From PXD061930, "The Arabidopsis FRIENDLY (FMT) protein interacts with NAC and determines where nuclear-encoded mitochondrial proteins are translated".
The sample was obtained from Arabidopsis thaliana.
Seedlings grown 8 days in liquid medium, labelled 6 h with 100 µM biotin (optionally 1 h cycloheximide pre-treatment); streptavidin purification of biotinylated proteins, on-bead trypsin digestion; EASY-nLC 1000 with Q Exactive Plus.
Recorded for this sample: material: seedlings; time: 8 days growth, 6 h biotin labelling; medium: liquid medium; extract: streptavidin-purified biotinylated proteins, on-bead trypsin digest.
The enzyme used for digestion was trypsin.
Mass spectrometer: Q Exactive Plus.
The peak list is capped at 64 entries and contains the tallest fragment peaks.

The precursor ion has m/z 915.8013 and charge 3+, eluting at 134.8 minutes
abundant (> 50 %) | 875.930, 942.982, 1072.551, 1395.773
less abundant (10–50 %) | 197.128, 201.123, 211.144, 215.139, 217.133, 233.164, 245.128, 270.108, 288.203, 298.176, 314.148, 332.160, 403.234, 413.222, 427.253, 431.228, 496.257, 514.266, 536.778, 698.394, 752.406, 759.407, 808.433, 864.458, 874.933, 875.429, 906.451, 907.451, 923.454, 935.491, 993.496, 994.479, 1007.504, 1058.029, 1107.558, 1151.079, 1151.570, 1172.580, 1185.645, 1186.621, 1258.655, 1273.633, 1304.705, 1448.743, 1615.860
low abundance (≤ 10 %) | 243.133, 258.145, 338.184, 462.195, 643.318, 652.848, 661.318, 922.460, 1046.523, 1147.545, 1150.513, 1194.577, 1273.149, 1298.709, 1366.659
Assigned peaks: y12 (1395.773), y9 (1072.551), y17²⁺ (942.982), int. PF-CO (217.133), y8 (935.491), y19²⁺ (1058.029), int. PF (245.128), int. PFS (332.160), int. PFS-H2O (314.148), y12²⁺ (698.394), y2 (288.203), y14²⁺ (808.433), y10 (1185.645), y18²⁺ (1007.504), b2 (201.123), b5-H2O (514.266), y9²⁺ (536.778), y7 (864.458), y21²⁺ (1151.079), int. PFSV (431.228), int. LP (211.144), y20²⁺ (1107.558), int. GPD (270.108), y14 (1615.860), b3 (298.176), int. EI-CO (215.139), int. PFSVTE (661.318), y11 (1298.709), y23²⁺ (1273.149), int. EI (243.133)
Match: SLPFSVTEGPDGYPLIHANYLGEIR
How sure: 99%
Modifications: none
Formula: C126H189N31O38
Calculated mass: 2744.3810 Da
Error: +0.4 ppm
Explained intensity: 59%
Cleavages seen: 15 of 24
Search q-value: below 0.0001
Order not shown by the fragments: S1-L2, G9-D11, G12-Y13, N19-E23, I24-R25